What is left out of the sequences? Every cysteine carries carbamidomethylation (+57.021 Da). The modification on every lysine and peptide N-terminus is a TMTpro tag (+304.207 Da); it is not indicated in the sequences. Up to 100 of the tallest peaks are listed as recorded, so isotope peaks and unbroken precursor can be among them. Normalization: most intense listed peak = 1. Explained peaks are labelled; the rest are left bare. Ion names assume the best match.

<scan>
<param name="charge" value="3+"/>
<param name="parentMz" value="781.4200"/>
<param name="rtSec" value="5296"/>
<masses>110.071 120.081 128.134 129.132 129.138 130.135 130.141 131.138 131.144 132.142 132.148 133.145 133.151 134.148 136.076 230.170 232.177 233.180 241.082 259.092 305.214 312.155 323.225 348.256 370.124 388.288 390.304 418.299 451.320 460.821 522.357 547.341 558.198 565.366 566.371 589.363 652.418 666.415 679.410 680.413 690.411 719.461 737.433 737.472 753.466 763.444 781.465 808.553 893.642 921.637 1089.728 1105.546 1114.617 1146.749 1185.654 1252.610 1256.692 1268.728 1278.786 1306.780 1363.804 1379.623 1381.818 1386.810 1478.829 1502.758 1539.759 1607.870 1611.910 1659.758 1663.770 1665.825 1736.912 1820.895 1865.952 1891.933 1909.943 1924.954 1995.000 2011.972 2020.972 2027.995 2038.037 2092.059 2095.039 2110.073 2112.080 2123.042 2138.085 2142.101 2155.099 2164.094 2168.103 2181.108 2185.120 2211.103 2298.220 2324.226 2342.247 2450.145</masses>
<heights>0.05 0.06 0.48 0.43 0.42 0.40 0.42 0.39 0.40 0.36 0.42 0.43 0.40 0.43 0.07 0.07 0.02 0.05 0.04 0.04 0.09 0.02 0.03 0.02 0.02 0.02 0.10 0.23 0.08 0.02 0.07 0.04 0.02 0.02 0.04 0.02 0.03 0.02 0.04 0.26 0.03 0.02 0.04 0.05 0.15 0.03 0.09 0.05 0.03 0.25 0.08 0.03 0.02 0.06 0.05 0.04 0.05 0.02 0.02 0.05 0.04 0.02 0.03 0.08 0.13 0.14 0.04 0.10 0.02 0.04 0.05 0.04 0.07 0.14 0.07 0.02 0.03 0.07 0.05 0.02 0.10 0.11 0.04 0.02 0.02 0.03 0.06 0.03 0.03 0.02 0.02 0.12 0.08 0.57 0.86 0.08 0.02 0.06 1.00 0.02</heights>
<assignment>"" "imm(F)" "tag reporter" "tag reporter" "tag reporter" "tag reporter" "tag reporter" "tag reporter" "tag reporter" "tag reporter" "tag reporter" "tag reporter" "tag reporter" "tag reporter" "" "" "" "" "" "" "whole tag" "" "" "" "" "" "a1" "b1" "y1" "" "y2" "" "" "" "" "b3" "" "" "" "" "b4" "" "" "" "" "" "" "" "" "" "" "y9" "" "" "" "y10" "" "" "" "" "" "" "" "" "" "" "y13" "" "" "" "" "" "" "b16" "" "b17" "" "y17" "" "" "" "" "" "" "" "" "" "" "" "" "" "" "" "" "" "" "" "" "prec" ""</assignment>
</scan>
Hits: {"LGNTISSLFGGGTSSDAK, carrying a sodium ion in place of a proton (+21.982 Da) at an undetermined site": "toss-up, 40%"}
Precursor neutral mass: 2341.238 Da

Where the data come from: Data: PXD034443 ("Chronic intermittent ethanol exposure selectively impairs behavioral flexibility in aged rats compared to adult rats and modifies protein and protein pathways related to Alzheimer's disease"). Sample from Rattus norvegicus. Digestion was done with trypsin. Tandem mass spectra were obtained on Q Exactive HF.